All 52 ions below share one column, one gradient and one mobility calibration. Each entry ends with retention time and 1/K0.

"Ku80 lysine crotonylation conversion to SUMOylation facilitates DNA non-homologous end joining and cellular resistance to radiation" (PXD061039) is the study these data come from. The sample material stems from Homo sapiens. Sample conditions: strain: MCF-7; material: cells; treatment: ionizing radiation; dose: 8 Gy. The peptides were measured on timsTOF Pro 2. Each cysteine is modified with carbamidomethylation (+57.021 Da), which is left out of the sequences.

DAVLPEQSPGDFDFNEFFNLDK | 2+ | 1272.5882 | 83.6 min | 1.309
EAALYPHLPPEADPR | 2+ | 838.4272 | 34.6 min | 1.101
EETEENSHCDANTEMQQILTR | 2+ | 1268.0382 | 31.4 min | 1.283
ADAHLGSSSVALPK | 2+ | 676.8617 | 18.0 min | 0.982
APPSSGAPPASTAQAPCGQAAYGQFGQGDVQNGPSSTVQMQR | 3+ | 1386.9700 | 39.1 min | 1.142
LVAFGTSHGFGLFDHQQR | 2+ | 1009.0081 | 43.9 min | 1.233
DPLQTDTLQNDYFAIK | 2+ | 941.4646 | 60.2 min | 1.137
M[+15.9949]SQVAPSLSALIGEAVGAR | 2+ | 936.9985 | 76.6 min | 1.154
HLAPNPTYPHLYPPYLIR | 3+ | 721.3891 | 48.3 min | 1.035
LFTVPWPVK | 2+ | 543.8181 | 63.9 min | 0.863
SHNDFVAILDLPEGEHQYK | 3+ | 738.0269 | 48.8 min | 0.995
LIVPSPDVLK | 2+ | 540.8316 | 56.2 min | 0.893
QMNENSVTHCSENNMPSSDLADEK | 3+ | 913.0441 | 20.3 min | 0.972
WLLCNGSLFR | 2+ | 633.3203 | 60.9 min | 0.944
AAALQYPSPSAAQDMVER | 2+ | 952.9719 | 42.2 min | 1.147
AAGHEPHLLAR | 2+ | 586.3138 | 5.7 min | 0.931
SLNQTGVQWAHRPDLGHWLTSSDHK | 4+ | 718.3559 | 38.5 min | 0.978
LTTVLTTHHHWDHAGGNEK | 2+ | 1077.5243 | 7.6 min | 1.205
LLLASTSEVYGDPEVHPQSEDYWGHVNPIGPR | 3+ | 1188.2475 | 59.3 min | 1.164
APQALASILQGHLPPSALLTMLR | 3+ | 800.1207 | 83.2 min | 0.966
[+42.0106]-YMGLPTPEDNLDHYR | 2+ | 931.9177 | 29.0 min | 1.140
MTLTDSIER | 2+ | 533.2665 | 23.8 min | 0.886
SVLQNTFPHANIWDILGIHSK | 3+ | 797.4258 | 76.2 min | 1.048
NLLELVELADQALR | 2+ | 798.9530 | 88.0 min | 1.065
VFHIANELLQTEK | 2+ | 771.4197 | 38.5 min | 1.051
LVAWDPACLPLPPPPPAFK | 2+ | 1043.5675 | 80.6 min | 1.208
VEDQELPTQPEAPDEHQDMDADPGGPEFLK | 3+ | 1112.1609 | 46.9 min | 1.077
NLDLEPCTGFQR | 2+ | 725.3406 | 36.9 min | 0.994
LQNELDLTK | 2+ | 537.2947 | 21.3 min | 0.884
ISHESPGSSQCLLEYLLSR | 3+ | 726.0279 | 65.3 min | 0.920
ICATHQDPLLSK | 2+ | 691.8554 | 13.5 min | 1.000
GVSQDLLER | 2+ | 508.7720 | 10.6 min | 0.851
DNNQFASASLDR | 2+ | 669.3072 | 19.8 min | 0.961
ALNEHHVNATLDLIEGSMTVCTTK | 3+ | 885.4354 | 49.9 min | 1.031
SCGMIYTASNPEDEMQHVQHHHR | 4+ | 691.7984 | 17.8 min | 0.944
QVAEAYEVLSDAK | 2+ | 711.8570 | 33.9 min | 1.001
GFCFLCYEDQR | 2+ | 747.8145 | 48.6 min | 1.020
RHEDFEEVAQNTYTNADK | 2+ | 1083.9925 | 20.4 min | 1.187
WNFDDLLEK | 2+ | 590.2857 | 64.2 min | 0.904
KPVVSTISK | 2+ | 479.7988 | 2.8 min | 0.837
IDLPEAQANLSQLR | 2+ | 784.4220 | 48.5 min | 1.077
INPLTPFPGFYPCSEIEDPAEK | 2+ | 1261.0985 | 76.2 min | 1.328
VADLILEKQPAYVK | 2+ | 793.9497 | 44.1 min | 1.140
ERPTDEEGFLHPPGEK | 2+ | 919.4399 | 20.3 min | 1.097
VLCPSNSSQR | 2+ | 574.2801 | 3.7 min | 0.926
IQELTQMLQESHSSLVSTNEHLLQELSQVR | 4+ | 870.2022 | 78.6 min | 1.073
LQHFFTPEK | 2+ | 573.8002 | 14.8 min | 0.891
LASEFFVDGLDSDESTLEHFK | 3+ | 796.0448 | 70.0 min | 1.019
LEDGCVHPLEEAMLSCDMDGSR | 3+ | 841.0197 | 48.4 min | 0.956
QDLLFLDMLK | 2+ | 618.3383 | 80.2 min | 0.962
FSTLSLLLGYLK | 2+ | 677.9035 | 84.2 min | 1.021
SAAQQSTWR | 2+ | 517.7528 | 3.2 min | 0.817